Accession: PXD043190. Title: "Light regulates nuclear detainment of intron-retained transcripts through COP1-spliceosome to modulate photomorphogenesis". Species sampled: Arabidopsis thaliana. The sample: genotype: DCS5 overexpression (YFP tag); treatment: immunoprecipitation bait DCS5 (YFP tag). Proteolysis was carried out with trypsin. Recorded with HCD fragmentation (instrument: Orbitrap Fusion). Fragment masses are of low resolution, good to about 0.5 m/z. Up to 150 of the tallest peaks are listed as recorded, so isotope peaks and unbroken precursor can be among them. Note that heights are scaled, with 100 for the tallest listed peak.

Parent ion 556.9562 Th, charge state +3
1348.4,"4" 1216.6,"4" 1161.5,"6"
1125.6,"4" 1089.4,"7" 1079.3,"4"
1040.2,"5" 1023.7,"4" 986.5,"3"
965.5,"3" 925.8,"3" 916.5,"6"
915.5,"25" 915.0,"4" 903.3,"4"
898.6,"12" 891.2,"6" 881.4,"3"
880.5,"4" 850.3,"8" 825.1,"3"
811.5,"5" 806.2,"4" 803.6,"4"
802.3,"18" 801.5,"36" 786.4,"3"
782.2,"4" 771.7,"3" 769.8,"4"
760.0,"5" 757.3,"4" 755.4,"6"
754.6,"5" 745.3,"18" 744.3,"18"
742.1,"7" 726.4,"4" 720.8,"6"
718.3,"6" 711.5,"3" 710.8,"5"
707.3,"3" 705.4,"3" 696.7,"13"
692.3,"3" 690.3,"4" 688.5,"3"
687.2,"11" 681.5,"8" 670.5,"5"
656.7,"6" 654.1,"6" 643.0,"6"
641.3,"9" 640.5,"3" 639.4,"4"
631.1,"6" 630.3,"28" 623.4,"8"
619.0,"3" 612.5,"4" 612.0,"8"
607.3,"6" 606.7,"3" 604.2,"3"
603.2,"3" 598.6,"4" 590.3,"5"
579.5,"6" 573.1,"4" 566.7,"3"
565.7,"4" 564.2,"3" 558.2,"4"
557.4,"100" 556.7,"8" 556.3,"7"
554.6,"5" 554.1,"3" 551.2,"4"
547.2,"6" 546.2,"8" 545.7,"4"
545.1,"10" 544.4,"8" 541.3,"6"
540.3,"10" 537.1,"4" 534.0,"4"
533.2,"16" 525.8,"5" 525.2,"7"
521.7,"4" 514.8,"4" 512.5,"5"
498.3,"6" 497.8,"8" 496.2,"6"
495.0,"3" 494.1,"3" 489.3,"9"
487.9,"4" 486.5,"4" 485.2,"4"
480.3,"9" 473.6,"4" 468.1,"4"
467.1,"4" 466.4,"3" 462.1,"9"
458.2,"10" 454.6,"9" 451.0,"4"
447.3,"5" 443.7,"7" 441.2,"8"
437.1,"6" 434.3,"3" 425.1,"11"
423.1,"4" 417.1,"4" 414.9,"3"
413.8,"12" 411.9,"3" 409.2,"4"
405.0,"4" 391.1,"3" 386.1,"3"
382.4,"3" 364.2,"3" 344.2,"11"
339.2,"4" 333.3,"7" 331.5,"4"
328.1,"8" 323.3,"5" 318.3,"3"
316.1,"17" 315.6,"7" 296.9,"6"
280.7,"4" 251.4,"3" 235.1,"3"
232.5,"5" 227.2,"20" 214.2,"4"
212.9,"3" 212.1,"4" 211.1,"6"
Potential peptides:
1. LLTTDPLNGGGPAEASR: 99%
Modifications: none
Elemental formula: C70H117N21O26
Stretches of unproven order: T4-D5, A15-R17
Annotated peaks: 227.2 is b2, 316.1 is y3-NH3 or y6++, 328.1 is b3, 333.3 is y3, 344.2 is y7++, 458.2 is y10++, 462.1 is y4, 514.8 is y11++, 533.2 is y5, 551.2 is precursor-H2O+++, 630.3 is y6, 631.1 is y6 13C, 641.3 is b6, 687.2 is y7, 744.3 is y8, 801.5 is y9, 915.5 is y10, 916.5 is y10 13C, 1125.6 is y12